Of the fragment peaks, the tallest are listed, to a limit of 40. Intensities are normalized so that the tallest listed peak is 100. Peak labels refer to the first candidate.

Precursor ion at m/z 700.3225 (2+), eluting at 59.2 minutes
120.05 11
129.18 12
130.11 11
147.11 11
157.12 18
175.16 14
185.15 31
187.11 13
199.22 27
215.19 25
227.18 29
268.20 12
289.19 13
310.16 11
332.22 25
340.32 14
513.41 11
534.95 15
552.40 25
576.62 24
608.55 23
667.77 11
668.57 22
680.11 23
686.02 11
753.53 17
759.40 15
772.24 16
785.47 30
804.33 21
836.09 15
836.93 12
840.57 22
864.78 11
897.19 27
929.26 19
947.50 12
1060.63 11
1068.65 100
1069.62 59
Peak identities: 129.18 y1-H2O+, 147.11 y1+, 157.12 a2+, 185.15 b2+, 310.16 y2+, 332.22 b3+, 534.95 y8++, 608.55 y9++, 785.47 y6+, 1068.65 y8+, 1069.62 y8+ isotope
Leading candidate: ALM[Oxidation]PWC[Carbamidomethyl]SVEYK
Confidence: 0.99
Other contenders: none found
Mass error: -0.5 ppm; Intensity explained: 40%; Bond coverage: 5 of 10; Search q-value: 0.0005; From protein: PDI family protein (TGME49_225790, A0A125YFI4); Residues: 88-98; Taxon: Toxoplasma gondii

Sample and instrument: Species sampled: Toxoplasma gondii. Protease: trypsin. What were the spectra measured on? Orbitrap Eclipse. The fragment scans are low resolution (about ±0.5 m/z).